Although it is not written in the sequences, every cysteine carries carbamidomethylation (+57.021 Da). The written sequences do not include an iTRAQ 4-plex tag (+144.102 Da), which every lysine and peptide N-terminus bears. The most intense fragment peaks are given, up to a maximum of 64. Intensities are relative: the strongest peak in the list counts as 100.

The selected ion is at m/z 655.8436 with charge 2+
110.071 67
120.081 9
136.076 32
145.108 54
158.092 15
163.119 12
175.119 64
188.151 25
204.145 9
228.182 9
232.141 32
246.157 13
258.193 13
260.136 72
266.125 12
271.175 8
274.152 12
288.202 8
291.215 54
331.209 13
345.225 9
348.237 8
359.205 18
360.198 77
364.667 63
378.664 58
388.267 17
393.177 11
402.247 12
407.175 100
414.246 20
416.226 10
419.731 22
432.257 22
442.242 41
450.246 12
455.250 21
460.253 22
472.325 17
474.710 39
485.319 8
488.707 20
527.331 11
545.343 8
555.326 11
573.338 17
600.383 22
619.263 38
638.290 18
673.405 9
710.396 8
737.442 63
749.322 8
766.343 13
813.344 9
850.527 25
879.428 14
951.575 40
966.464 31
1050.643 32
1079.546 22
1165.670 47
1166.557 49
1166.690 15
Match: SLSLQYDGAGR (99%)
Modified residues: only the fixed ones | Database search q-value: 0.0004 | From protein: Alpha-N-acetylgalactosaminide alpha-2,6-sialyltransferase 2 (St6galnac2, C0J8I2) | Taxon: Mus musculus | Neutral mass: 1309.673 Da | Specificity: one end was not made by the enzyme
Annotated peaks: y(1) = 175.119; y(4) = 360.198; y(6) = 638.290; y(7) = 766.343; y(8) = 879.428; y(9) = 966.464; b(1) = 232.141; b(2) = 345.225; b(3) = 432.257; b(4) = 545.343; b(5) = 673.405; b(9) = 1079.546; y(1)-17 = 158.092; y(7)-17 = 749.322; b(3)-18 = 414.246; b(4)-18 = 527.331; a(1) = 204.145; Imm-Y = 136.076; tag ion = 145.108

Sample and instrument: Sample from Mus musculus. The proteins had been digested by trypsin. Source instrument: Q Exactive.